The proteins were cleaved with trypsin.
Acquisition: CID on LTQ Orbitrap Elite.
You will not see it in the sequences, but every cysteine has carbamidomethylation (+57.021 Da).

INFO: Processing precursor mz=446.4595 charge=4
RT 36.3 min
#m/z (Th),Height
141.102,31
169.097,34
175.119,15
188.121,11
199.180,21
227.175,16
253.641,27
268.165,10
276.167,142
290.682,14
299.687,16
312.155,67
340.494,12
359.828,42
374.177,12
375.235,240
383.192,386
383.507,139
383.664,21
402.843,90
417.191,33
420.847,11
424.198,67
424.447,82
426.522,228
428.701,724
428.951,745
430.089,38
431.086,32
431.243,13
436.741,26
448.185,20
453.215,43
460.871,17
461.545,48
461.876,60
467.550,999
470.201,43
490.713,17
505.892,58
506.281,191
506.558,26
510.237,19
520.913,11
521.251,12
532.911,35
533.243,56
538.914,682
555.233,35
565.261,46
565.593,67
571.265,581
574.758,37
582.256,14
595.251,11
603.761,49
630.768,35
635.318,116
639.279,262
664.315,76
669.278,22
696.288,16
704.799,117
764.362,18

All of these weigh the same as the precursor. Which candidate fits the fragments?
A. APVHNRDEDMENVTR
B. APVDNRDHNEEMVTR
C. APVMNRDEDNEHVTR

APVDNRDHNEEMVTR, labeled B.

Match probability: 99%
Peak identities: 175.119: y1; 276.167: y2; 375.235: y3; 188.121: y3 2+; 506.281: y4; 253.641: y4 2+; 635.318: y5; 764.362: y6; 467.550: y11 3+; 505.892: y12 3+; 538.914: y13 3+; 571.265: y14 3+; 428.701: y14 4+; 169.097: b2; 268.165: b3; 383.192: b4; 453.215: b8 2+; 510.237: b9 2+; 340.494: b9 3+; 574.758: b10 2+; 383.507: b10 3+; 639.279: b11 2+; 426.522: b11 3+; 704.799: b12 2+; 470.201: b12 3+; 630.768: b11-NH3 2+; 696.288: b12-NH3 2+; 141.102: a2; 312.155: internal-PVD; 428.951: y14 4+ isotope